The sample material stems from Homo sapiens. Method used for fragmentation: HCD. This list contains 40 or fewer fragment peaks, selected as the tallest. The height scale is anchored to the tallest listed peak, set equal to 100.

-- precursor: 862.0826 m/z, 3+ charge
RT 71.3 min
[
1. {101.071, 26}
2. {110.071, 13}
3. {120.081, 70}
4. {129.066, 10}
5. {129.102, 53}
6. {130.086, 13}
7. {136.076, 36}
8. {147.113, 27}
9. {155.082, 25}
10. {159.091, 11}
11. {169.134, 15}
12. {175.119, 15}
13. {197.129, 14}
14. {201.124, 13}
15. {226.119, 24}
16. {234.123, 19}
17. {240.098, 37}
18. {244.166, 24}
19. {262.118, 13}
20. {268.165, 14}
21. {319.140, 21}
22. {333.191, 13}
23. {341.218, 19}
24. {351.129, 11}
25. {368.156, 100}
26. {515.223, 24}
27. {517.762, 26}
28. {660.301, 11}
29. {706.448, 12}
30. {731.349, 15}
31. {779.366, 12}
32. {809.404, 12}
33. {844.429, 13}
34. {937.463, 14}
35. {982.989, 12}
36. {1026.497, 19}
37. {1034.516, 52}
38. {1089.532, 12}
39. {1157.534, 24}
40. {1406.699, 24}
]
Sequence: QQQFSSLDDKPQFPGASAEFIDK picked at isotope +1 (85%) or anything else (15%)
Modified residues: none
Formula: C115H171N29O39
Intensity explained: 63%
From protein: 2-oxoisovalerate dehydrogenase subunit alpha, mitochondrial (BCKDHA, P12694)
Protein's organism: Homo sapiens
Measured neutral mass: 2583.226 Da (M+1 peak)
Assignments: y1 147.11; y7 809.40; y9 937.46; y10 1034.52; y10++ 517.76; y13 1406.70; y18++ 982.99; y19++ 1026.50; y1-H2O 129.10; y1-NH3 130.09; b2-NH3 240.10; b3-NH3 368.16; b4-NH3 515.22; a1 101.07; internal GA 129.07; internal PG 155.08; internal SL 201.12; internal PQ 226.12; immonium F 120.08